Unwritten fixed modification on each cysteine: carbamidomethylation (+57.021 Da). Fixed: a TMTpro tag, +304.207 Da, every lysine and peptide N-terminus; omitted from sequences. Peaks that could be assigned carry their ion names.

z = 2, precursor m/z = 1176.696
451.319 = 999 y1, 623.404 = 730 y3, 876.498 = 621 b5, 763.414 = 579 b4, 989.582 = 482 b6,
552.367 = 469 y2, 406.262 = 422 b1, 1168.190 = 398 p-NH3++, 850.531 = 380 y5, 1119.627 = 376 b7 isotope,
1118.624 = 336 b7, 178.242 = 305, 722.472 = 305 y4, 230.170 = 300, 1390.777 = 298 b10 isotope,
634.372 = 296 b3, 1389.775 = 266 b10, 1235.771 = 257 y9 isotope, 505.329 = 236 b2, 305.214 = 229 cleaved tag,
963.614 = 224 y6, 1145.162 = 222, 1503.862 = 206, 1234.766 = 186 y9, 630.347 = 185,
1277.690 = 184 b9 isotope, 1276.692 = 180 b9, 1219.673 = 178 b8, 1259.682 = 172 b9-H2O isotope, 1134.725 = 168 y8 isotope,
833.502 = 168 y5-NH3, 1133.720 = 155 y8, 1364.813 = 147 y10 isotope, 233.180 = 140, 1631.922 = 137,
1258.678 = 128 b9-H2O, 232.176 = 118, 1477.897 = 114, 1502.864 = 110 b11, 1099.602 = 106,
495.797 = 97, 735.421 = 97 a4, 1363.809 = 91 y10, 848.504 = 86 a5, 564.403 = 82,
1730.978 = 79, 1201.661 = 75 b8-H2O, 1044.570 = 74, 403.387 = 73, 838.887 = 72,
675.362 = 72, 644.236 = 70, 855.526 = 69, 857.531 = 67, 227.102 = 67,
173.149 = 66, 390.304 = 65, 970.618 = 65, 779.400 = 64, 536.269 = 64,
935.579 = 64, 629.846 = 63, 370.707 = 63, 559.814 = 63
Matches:
* TVEELLETGLIQVATK 99%
Modifications: only the fixed ones; Molecular formula: C93[13C]14H184N20[15N]4O33; Matched intensity: 76%; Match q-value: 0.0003; Protein match: Kinectin (KTN1, Q86UP2); Residues: 746-761; Neutral mass: 2351.377 Da

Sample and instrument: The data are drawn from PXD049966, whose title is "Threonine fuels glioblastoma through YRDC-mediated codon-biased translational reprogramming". Sample organism: Homo sapiens. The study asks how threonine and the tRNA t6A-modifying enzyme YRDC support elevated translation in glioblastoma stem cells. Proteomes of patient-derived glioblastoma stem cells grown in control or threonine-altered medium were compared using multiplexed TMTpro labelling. Sample details: strain: GSC456; material: glioblastoma stem cells; health: glioblastoma; fraction: 04. Cleaved with trypsin. Instrument: Orbitrap Fusion Lumos; fragmentation: HCD.